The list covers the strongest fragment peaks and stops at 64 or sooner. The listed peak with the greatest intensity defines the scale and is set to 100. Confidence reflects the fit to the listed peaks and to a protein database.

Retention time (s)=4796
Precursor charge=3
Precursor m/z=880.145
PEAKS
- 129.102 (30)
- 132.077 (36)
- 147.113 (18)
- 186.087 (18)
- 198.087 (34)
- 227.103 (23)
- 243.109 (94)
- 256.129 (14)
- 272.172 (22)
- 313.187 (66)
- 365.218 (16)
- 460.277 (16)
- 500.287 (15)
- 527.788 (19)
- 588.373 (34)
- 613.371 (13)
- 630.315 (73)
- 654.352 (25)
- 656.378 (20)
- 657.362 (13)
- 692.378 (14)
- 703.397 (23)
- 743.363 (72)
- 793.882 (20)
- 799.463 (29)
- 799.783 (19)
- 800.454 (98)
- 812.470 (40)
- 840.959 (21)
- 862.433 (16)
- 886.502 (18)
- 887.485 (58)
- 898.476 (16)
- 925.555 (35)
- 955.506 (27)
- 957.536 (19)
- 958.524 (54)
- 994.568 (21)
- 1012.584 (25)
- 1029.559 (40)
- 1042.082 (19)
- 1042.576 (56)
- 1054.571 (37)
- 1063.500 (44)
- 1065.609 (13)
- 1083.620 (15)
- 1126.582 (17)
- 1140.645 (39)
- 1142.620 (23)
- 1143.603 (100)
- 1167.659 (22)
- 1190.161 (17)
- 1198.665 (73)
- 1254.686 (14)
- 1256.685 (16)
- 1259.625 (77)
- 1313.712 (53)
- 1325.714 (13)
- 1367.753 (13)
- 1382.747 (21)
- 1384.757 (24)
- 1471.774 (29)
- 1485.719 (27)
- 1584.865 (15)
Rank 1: unknown

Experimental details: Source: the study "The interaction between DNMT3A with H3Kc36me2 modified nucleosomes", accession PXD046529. Sampled organism(s): Homo sapiens. Recorded for this sample: material: recombinant DNMT3A1 (1-427) in complex with H3Kc36me2 nucleosomes; treatment: EDC/sulfo-NHS cross-linking; extract: gel bands above DNMT3A1 1-427, tryptic digest. Protease used: trypsin. MS/MS acquired on Orbitrap Fusion Lumos.